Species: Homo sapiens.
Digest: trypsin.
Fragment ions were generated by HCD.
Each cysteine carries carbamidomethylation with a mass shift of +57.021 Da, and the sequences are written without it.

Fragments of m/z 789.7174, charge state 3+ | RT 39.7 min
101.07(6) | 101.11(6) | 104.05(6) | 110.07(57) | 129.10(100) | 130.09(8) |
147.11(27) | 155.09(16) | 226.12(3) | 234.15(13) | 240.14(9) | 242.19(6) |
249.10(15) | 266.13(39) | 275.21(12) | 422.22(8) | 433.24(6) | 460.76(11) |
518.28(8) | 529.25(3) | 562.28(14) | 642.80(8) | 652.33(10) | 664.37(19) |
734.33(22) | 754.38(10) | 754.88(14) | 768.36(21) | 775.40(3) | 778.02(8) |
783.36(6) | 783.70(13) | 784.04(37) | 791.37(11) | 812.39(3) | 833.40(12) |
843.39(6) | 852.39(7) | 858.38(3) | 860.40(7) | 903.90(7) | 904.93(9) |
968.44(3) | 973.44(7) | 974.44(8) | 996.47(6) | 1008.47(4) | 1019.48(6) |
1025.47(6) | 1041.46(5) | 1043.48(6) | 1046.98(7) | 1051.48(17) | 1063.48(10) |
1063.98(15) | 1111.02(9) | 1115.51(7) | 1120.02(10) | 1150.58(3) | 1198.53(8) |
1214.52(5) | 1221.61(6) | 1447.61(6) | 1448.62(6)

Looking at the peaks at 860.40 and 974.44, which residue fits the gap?
Observed 114.04, residue mass 114.04, matched to asparagine (N).

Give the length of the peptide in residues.
Number of residues: 20.

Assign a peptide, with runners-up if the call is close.
- KLGEMWN[+0.9840]NTAADDKQPYEKK (confidence 0.98)

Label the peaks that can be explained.
y1-H2O 129.10, p-NH3^3 784.04, y1 147.11, y5 664.37, y18^2 isotope 1063.98, y13^2 isotope 754.88, p-H2O^3 783.70, y2 275.21, y7^2 460.76, y19^2 1120.02, y18^2 1063.48, y13^2 754.38, b19^2 1111.02, y15^2 904.93, y1-NH3 130.09, b8 974.44, y8^2 518.28, b18^2 1046.98, b15^2 852.39, b17-H2O^2 973.44, b7 860.40, immonium Q 101.07, y10 1221.61, a1 101.11, b13 isotope 1448.62, b15-H2O^2 843.39, b2 242.19, b13 1447.61, immonium M 104.05, y6-NH3 775.40, b9-H2O^2 529.25, y9 1150.58

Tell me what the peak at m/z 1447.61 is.
m/z 1447.61: b13, the first 13 residues (KLGEMWNNTAADD), charge 1+.